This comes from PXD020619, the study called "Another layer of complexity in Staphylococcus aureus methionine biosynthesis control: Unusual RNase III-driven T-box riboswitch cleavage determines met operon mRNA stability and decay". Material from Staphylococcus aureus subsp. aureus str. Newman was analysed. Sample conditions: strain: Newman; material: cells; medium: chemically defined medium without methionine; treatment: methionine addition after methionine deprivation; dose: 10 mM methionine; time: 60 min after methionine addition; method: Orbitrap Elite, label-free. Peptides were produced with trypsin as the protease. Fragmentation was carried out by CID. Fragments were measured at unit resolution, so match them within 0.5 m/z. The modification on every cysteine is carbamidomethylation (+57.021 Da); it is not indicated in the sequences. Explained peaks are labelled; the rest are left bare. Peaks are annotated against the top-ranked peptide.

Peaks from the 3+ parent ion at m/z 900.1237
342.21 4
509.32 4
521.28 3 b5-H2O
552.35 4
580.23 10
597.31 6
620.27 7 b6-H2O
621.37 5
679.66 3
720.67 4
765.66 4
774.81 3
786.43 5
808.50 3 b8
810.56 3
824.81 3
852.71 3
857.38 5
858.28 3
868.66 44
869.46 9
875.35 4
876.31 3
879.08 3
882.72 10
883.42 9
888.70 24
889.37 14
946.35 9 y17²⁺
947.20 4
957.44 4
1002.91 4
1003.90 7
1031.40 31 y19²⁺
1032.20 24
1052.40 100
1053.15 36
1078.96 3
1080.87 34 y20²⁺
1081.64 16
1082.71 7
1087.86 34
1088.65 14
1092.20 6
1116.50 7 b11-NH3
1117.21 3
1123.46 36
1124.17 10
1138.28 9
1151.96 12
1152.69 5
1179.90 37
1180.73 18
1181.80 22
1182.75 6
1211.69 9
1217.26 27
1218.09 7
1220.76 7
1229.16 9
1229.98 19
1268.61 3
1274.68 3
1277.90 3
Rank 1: EHASNVGISTHLETAAGFLMDKEIK (confidence 0.90)
Theoretical neutral mass: 2697.3432 Da
Precursor mass error: +2.2 ppm
Explained intensity: 12%
Taxon: Staphylococcus aureus
Precursor neutral mass: 2697.349 Da